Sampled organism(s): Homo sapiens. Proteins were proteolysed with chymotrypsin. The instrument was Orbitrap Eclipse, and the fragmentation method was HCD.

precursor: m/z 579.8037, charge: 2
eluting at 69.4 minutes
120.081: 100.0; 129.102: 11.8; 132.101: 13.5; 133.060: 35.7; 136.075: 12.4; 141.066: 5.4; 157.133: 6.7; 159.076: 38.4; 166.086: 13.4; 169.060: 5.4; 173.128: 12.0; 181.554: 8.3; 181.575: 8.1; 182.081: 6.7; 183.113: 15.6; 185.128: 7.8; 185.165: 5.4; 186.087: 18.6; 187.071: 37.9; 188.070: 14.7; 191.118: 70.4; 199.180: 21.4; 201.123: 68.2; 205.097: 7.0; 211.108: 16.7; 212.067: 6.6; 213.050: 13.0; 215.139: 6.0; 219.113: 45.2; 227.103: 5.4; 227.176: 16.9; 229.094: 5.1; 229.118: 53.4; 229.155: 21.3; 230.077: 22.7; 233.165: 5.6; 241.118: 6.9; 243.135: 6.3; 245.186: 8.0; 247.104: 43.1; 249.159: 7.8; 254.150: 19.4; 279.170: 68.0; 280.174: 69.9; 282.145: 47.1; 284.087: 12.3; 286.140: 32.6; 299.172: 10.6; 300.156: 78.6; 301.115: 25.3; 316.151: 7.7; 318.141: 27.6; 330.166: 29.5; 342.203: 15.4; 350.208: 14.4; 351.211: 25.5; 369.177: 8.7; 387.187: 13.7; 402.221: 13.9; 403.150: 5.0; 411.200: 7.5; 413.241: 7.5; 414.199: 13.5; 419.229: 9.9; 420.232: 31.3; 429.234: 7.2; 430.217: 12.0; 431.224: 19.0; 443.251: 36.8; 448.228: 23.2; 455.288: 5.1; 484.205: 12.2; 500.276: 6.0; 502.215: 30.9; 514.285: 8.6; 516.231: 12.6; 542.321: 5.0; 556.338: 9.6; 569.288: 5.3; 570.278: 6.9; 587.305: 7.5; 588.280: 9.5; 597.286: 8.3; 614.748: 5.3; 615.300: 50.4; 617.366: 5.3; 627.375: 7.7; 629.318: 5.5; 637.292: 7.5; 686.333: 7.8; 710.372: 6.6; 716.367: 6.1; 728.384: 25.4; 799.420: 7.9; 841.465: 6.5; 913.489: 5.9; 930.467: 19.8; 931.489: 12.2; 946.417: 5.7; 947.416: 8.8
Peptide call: DAVTDIIIANN - 99%
Molecular formula: C49H83N13O19; Protein match: Guanine nucleotide-binding protein G(o) subunit alpha (GNAO1, P09471); Residues: 337-347; Taxon: Homo sapiens; Observed mass: 1157.593 Da; Residues whose order the peaks leave open: D1-A2
Ions assigned:
* 133.06 = y1
* 159.08 = a2
* 169.06 = b2-H2O
* 187.07 = b2
* 229.09 = y2-H2O
* 230.08 = y2-NH3
* 247.10 = y2
* 286.14 = b3
* 299.17 = int IAN
* 301.12 = y3-NH3
* 316.15 = int VTD
* 318.14 = y3
* 330.17 = int TDI
* 342.20 = int DII
* 369.18 = b4-H2O
* 387.19 = b4
* 414.20 = y4-NH3
* 429.23 = int VTDI
* 431.22 = y4
* 443.25 = int TDII
* 455.29 = int DIII
* 484.21 = b5-H2O
* 502.22 = b5
* 587.31 = a6
* 597.29 = b6-H2O
* 615.30 = b6
* 710.37 = b7-H2O
* 728.38 = b7
* 841.47 = b8